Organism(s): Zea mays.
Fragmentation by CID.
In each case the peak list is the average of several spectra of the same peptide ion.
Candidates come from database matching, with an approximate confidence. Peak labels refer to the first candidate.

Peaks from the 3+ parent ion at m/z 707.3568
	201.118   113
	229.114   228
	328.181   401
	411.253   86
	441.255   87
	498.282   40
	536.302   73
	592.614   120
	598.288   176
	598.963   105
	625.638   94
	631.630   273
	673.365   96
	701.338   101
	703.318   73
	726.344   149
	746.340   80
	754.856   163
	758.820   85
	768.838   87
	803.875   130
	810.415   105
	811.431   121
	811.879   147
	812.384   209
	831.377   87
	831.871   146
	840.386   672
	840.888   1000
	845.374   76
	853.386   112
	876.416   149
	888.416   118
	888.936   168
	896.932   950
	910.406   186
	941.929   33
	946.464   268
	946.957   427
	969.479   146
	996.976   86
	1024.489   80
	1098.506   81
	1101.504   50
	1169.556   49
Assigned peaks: {"a2": 201.118, "b2": 229.114, "b3": 328.181, "b4": 441.255, "b5": 498.282, "y4": 536.302, "y16+++": 598.288, "y5": 673.365, "parent-H2O+++": 701.338, "y12++": 726.344, "y13-NH3++": 746.340, "y13++": 754.856, "y6": 810.415, "y14++": 811.879, "y14++ M+1": 812.384, "y15-H2O++": 831.377, "y15-NH3++": 831.871, "y15++": 840.386, "y15++ M+1": 840.888, "y16-NH3++": 888.416, "y16++": 896.932, "y17++": 946.464, "y17++ M+1": 946.957, "y9": 1169.556}
Leading candidate: DLVIGNGPQGPFDHHFELK
Match probability: 99%
Calculated mass: 2119.0487 Da; Matched intensity: 72%; Cleavages seen: 10 of 18; Order taken from the database: D1-L2, P8-G10, P11-D13, F16-K19